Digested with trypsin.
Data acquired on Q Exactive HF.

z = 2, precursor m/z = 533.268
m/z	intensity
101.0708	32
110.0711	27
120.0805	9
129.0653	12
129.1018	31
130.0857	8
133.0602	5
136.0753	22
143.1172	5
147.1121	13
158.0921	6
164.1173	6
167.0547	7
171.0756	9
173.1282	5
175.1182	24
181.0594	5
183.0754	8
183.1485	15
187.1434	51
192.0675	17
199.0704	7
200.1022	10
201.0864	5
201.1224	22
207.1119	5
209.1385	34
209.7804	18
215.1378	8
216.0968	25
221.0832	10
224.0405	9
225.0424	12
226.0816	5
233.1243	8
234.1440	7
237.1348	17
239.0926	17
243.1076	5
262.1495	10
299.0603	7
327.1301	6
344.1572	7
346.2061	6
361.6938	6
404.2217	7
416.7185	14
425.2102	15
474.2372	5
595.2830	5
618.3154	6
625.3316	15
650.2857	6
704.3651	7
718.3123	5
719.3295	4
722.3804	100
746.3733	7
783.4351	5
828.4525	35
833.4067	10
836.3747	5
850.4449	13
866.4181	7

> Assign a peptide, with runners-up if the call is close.
TNQPSLYSR [almost certain]

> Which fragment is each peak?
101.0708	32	imm Q
110.0711	27	none
120.0805	9	none
129.0653	12	none
129.1018	31	none
130.0857	8	none
133.0602	5	none
136.0753	22	imm Y
143.1172	5	none
147.1121	13	none
158.0921	6	y1-NH3
164.1173	6	none
167.0547	7	none
171.0756	9	none
173.1282	5	none
175.1182	24	y1
181.0594	5	none
183.0754	8	none
183.1485	15	none
187.1434	51	none
192.0675	17	none
199.0704	7	b2-NH3
200.1022	10	none
201.0864	5	none
201.1224	22	none
207.1119	5	none
209.1385	34	none
209.7804	18	none
215.1378	8	none
216.0968	25	b2
221.0832	10	none
224.0405	9	none
225.0424	12	none
226.0816	5	none
233.1243	8	none
234.1440	7	none
237.1348	17	none
239.0926	17	none
243.1076	5	none
262.1495	10	y2
299.0603	7	none
327.1301	6	b3-NH3
344.1572	7	b3
346.2061	6	none
361.6938	6	y6++
404.2217	7	none
416.7185	14	y7-H2O++
425.2102	15	y3
474.2372	5	y8-NH3++
595.2830	5	none
618.3154	6	none
625.3316	15	y5
650.2857	6	none
704.3651	7	y6-H2O
718.3123	5	none
719.3295	4	none
722.3804	100	y6
746.3733	7	none
783.4351	5	none
828.4525	35	none
833.4067	10	y7-NH3
836.3747	5	none
850.4449	13	y7
866.4181	7	none

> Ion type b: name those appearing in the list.
b2 and b3.

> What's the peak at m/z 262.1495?
Peak m/z 262.1495 -> y2: the last 2 residues (SR), charge 1+.

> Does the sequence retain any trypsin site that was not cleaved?
None.

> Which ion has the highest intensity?
Identity of m/z 722.3804: y6 - the last 6 residues (PSLYSR), charge 1+.